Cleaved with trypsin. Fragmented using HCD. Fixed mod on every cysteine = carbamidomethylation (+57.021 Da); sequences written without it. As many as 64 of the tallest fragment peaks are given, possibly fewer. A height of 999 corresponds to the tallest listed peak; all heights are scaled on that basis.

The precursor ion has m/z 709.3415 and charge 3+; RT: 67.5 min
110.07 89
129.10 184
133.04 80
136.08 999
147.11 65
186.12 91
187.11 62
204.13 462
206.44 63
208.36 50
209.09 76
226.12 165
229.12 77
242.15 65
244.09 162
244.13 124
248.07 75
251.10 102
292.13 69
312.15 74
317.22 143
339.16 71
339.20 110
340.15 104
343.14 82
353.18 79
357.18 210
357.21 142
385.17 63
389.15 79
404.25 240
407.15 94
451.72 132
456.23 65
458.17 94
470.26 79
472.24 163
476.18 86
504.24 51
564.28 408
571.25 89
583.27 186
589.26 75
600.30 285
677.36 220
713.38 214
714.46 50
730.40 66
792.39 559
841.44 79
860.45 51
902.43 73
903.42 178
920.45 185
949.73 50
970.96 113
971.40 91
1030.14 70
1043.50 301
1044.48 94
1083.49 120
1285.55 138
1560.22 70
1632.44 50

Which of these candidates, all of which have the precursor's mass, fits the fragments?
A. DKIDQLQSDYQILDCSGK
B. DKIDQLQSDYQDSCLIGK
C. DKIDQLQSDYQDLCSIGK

C, that is, DKIDQLQSDYQDLCSIGK.

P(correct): 0.99
Explained peaks: 129.10 is y1-H2O; 133.04 is immonium C(cam); 136.08 is immonium Y; 147.11 is y1; 186.12 is y2-H2O; 187.11 is y2-NH3; 204.13 is y2; 226.12 is b2-H2O; 229.12 is internal ID; 242.15 is internal QL; 244.09 is internal DQ; 244.13 is b2; 248.07 is internal CS; 292.13 is internal YQ; 317.22 is y3; 339.20 is b3-H2O; 357.18 is internal IDQ; 357.21 is b3; 389.15 is internal DLC; 404.25 is y4; 407.15 is internal DYQ; 451.72 is y8-H2O++; 456.23 is b8-NH3++; 470.26 is internal IDQL; 472.24 is b4; 564.28 is y5; 583.27 is b5-NH3; 600.30 is b5; 677.36 is y6; 713.38 is b6; 792.39 is y7; 841.44 is b7; 902.43 is y8-H2O; 903.42 is y8-NH3; 920.45 is y8; 1043.50 is b9